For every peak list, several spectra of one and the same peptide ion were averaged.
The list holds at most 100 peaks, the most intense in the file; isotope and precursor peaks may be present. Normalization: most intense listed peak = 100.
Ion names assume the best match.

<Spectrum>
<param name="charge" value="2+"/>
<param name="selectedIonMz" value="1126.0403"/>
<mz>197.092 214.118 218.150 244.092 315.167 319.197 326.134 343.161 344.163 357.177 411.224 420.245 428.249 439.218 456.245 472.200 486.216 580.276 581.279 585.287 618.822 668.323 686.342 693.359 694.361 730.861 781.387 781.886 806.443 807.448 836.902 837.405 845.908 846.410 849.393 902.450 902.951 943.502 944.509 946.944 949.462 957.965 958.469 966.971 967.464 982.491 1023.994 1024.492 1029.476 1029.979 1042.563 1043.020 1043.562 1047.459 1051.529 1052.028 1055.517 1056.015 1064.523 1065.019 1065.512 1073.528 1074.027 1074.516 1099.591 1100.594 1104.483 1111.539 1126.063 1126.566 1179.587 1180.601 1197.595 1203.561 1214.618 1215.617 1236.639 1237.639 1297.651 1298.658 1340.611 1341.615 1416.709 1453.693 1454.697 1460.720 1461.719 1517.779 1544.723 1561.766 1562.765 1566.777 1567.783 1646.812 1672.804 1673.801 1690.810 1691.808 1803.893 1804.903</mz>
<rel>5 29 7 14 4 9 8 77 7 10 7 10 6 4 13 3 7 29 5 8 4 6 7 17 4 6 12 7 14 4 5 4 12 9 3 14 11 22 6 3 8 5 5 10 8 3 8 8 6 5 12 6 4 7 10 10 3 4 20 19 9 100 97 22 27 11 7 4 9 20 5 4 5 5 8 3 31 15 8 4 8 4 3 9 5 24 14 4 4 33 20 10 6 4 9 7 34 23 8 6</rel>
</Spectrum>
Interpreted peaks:
| m/z | ion |
|---|---|
| 218.15 | y2+ +AK |
| 319.20 | y3+ +T |
| 420.25 | y4+ +T |
| 580.28 | y5+ +C(cam) |
| 693.36 | y6+ +I |
| 806.44 | y7+ +L |
| 943.50 | y8+ +H |
| 1042.56 | y9+ +V |
| 1099.59 | y10+ +G |
| 1214.62 | y11+ +D |
| 214.12 | b2+ +VN |
| 343.16 | b3+ +E |
| 456.25 | b4+ +I |
| 585.29 | b5+ +E |
| 849.39 | b7+ +TY |
| 1197.60 | y11-NH3+ |
| 197.09 | b2-NH3+ |
| 326.13 | b3-NH3+ |
| 439.22 | b4-NH3+ |
| 668.32 | b6-H2O+ |
| 315.17 | a3+ |
| 428.25 | a4+ |
| 357.18 | int NEI |
| 486.22 | int NEIE |
| 344.16 | b3+ isotope |
| 581.28 | y5+ isotope |
| 694.36 | y6+ isotope |
| 807.45 | y7+ isotope |
| 944.51 | y8+ isotope |
| 1043.56 | y9+ isotope |
| 1100.59 | y10+ isotope |
| 1215.62 | y11+ isotope |
Ranking:
#1 VNEIETYM(cam)DGVHLIC(cam)TTAK [0.99]
Modifications: carbamidomethylation on M8 and carbamidomethylation on C15
Calculated mass: 2250.0661 Da
Matched intensity: 32%
Bonds covered: 15 of 18

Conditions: The sample is from Escherichia coli. Fragmentation by HCD.